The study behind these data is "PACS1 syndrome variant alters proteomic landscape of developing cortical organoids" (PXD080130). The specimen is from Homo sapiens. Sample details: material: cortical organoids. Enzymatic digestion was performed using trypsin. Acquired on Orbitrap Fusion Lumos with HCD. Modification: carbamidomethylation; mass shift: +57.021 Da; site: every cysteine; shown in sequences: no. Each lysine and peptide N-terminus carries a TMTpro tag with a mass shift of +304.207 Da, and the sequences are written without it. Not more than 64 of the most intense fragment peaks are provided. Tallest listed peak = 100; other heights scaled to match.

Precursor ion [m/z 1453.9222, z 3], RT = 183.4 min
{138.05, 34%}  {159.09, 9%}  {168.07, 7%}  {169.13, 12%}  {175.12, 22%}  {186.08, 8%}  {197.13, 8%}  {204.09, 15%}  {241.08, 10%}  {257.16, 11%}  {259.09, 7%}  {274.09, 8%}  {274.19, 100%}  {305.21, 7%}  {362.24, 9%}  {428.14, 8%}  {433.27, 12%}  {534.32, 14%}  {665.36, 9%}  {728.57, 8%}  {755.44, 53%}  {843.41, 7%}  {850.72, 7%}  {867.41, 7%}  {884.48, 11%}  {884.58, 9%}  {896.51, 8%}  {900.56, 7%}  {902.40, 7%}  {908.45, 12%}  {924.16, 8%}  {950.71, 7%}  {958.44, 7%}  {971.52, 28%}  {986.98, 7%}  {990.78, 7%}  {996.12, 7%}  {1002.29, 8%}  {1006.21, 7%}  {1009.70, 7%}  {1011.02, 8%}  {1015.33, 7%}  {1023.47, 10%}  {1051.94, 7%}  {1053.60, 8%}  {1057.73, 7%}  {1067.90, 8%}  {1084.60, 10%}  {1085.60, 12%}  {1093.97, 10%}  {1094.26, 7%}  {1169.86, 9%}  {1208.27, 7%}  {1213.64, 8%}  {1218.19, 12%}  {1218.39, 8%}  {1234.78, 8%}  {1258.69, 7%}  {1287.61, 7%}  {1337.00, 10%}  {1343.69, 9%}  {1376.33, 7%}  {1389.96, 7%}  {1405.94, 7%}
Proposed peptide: GATMNEDS(ph)NEEEEES(ph)ENDWEEVEELSEPVLGDVR, 90%
Modifications: phosphorylation on S8 and phosphorylation on S15
Formula: C166[13C]7H266N42[15N]2O81P2S
Calculated mass: 4358.7419 Da
Share of listed intensity explained: 51%
Backbone bonds with an ion: 13 of 33
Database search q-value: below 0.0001
Stretches of unproven order: N5-E6, S8-E23, P28-D32
Peaks accounted for:
* 274.19 = y2
* 755.44 = y7
* 971.52 = y9
* 175.12 = y1
* 534.32 = b3
* 1085.60 = y10+i
* 169.13 = int. PV-CO
* 908.45 = b6
* 433.27 = b2
* 257.16 = y2-NH3
* 884.48 = y8
* 1023.47 = b7
* 1084.60 = y10
* 241.08 = int. EE-H2O
* 362.24 = b1
* 665.36 = b4
* 159.09 = imm(W)
* 197.13 = int. PV
* 1213.64 = y11
* 305.21 = cleaved tag
* 259.09 = int. EE